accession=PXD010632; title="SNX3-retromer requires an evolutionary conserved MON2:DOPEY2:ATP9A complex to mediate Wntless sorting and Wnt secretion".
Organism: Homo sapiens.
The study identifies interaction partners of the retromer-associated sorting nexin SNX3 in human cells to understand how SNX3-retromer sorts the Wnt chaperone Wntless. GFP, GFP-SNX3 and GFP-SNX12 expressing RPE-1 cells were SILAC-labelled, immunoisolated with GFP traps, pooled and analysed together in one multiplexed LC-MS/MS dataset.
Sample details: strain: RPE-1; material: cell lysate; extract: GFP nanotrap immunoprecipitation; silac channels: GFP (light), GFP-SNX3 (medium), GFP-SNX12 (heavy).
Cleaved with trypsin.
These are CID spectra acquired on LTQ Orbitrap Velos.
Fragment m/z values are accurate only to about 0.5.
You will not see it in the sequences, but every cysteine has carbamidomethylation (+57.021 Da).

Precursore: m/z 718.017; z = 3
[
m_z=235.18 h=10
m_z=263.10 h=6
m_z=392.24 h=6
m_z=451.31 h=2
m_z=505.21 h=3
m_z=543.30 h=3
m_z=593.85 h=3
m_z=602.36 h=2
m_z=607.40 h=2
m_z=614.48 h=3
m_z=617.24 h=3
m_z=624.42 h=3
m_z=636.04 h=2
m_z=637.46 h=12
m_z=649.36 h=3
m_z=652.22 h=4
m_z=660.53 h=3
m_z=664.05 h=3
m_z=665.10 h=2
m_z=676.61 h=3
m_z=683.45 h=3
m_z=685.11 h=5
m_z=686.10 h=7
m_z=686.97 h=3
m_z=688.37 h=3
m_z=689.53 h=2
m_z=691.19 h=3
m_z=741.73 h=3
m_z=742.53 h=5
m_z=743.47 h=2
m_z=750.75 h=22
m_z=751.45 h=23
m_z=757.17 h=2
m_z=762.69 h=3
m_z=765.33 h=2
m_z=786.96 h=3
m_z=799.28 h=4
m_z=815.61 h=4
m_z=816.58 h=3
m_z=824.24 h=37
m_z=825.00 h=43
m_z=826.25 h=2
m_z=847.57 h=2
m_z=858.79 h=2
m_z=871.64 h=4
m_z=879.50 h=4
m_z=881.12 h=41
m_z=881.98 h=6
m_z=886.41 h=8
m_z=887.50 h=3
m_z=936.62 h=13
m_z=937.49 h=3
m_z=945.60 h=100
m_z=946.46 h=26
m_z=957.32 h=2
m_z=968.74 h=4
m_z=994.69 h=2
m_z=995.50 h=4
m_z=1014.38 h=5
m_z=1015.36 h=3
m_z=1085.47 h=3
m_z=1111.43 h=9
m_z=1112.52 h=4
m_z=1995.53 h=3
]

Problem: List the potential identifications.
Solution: {"YVELFLNSTAGASGGAYEHR[Label:13C(6)15N(4)]": 0.99}

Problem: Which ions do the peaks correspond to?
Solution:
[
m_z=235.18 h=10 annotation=a(2)
m_z=263.10 h=6 annotation=b(2)
m_z=392.24 h=6 annotation=b(3)
m_z=451.31 h=2 annotation=y(3)
m_z=505.21 h=3 annotation=b(4)
m_z=543.30 h=3 annotation=y(11)++
m_z=593.85 h=3 annotation=y(12)++
m_z=602.36 h=2 annotation=?
m_z=607.40 h=2 annotation=?
m_z=614.48 h=3 annotation=?
m_z=617.24 h=3 annotation=?
m_z=624.42 h=3 annotation=?
m_z=636.04 h=2 annotation=?
m_z=637.46 h=12 annotation=y(13)++
m_z=649.36 h=3 annotation=?
m_z=652.22 h=4 annotation=b(5)
m_z=660.53 h=3 annotation=?
m_z=664.05 h=3 annotation=?
m_z=665.10 h=2 annotation=?
m_z=676.61 h=3 annotation=?
m_z=683.45 h=3 annotation=?
m_z=685.11 h=5 annotation=?
m_z=686.10 h=7 annotation=?
m_z=686.97 h=3 annotation=?
m_z=688.37 h=3 annotation=?
m_z=689.53 h=2 annotation=?
m_z=691.19 h=3 annotation=?
m_z=741.73 h=3 annotation=?
m_z=742.53 h=5 annotation=?
m_z=743.47 h=2 annotation=?
m_z=750.75 h=22 annotation=y(15)++
m_z=751.45 h=23 annotation=?
m_z=757.17 h=2 annotation=?
m_z=762.69 h=3 annotation=?
m_z=765.33 h=2 annotation=b(6)
m_z=786.96 h=3 annotation=?
m_z=799.28 h=4 annotation=y(7)
m_z=815.61 h=4 annotation=?
m_z=816.58 h=3 annotation=?
m_z=824.24 h=37 annotation=y(16)++
m_z=825.00 h=43 annotation=?
m_z=826.25 h=2 annotation=?
m_z=847.57 h=2 annotation=?
m_z=858.79 h=2 annotation=?
m_z=871.64 h=4 annotation=?
m_z=879.50 h=4 annotation=b(7)
m_z=881.12 h=41 annotation=y(17)++
m_z=881.98 h=6 annotation=?
m_z=886.41 h=8 annotation=y(8)
m_z=887.50 h=3 annotation=y(8) isotope
m_z=936.62 h=13 annotation=y(18)-H2O++
m_z=937.49 h=3 annotation=?
m_z=945.60 h=100 annotation=y(18)++
m_z=946.46 h=26 annotation=?
m_z=957.32 h=2 annotation=y(9)
m_z=968.74 h=4 annotation=?
m_z=994.69 h=2 annotation=?
m_z=995.50 h=4 annotation=?
m_z=1014.38 h=5 annotation=y(10)
m_z=1015.36 h=3 annotation=y(10) isotope
m_z=1085.47 h=3 annotation=y(11)
m_z=1111.43 h=9 annotation=?
m_z=1112.52 h=4 annotation=?
m_z=1995.53 h=3 annotation=?
]

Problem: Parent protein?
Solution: Heterogeneous nuclear ribonucleoprotein H (HNRNPH1, P31943), residues 356 to 375.

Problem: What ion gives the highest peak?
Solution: The identity of the m/z 945.60 peak is y(18)++: the last 18 residues (ELFLNSTAGASGGAYEHR), charge 2+.

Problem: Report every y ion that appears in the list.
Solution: y3, y7, y8, y9, y10, y11, y12, y13, y15, y16, y17 and y18.